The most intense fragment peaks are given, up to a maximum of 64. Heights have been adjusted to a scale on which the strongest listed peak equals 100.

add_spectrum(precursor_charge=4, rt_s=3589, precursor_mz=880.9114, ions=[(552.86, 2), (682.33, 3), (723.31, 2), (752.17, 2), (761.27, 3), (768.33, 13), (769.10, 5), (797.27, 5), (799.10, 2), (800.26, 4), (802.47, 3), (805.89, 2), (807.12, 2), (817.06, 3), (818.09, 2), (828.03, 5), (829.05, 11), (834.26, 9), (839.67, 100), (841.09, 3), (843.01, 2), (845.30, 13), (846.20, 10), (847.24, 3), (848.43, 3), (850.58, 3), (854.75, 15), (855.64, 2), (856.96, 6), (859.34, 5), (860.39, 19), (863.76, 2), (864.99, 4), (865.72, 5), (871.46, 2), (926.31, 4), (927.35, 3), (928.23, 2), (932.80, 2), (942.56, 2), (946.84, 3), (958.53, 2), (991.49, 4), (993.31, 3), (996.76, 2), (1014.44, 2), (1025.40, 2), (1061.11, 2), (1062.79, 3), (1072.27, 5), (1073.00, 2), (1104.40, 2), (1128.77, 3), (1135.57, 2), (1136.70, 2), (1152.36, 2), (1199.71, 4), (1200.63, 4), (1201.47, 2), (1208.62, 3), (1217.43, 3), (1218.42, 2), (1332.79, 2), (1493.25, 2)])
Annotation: 682.33: y5, 797.27: y6, 926.31: y7, 1217.43: y9, 829.05: y13(2+), 1014.44: y16(2+), 1128.77: y18(2+), 1208.62: y19(2+), 991.49: b8, 1104.40: b9, 854.75: b14(2+), 768.33: b19(3+), 860.39: b7-H2O, 845.30: b14-H2O(2+), 927.35: y7+i, 1218.42: y9+i
Sequence: ADRDQYELLC(+57.02)LDNTRKPVDQYEDC(+57.02)YLAR at M+1
P(correct): 0.85
Not ruled out: anything else, 0.15
Mods: carbamidomethylation on C10 and carbamidomethylation on C24 | Formula: C149H231N43O52S2 | Calculated monoisotopic mass: 3518.6195 Da | Intensity explained: 30% | Stretches of unproven order: A1-L8, L11-D12, N13-T14, K16-D19, Q20-Y21, C24-R28

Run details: The proteins were cleaved with trypsin. MS2 fragmentation method: CID. Fragment tolerance: 0.5 m/z.